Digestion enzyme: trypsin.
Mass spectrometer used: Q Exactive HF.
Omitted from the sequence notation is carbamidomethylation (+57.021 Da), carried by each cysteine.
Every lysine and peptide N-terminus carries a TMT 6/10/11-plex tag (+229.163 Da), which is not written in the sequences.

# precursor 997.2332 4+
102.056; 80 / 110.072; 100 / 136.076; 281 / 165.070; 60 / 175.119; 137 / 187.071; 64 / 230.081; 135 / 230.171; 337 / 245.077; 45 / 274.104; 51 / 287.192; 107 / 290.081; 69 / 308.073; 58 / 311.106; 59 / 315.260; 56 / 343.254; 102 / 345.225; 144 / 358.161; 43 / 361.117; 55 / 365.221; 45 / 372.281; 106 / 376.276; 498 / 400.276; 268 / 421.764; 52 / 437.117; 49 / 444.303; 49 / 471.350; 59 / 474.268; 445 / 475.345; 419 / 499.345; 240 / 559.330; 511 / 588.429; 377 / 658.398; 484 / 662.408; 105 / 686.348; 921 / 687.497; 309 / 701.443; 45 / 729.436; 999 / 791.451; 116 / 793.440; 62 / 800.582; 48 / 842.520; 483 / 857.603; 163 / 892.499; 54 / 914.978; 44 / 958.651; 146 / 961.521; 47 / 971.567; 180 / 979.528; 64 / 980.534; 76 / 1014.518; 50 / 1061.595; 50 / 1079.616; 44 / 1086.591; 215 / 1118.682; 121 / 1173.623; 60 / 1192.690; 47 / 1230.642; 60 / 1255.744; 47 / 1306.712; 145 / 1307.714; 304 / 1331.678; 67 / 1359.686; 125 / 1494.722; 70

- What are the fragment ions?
  376.28 is y1 +K, 475.35 is y2 +V, 588.43 is y3 +I, 687.50 is y4 +V, 800.58 is y5 +I, 857.60 is y6 +G, 958.65 is y7 +T, 1118.68 is y8 +C, 1255.74 is y9 +H, 793.44 is y13^2, 914.98 is y15^2 +NE, 1014.52 is y17^2 +AQ, 343.25 is b1 +L, 444.30 is b2 +T, 559.33 is b3 +D, 658.40 is b4 +V, 729.44 is b5 +A, 842.52 is b6 +I, 971.57 is b7 +E, 1086.59 is b8 +D, 1173.62 is b9 +S, 1230.64 is b10 +G, 1359.69 is b11 +E, 315.26 is a1, 701.44 is a5, 187.07 is int GE, 245.08 is int ED, 274.10 is int SGE, 290.08 is int CE, 308.07 is int M(+15.99)C, 311.11 is int YM(+15.99), 358.16 is int IED, 361.12 is int CEA, 437.12 is int M(+15.99)CE, 102.06 is immonium E, 110.07 is immonium H, 136.08 is immonium Y, 230.17 is whole tag

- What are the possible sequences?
  LTDVAIEDSGEYM(+15.99)CEAQNEAGSDHCTGIVIVK
P(correct): 0.99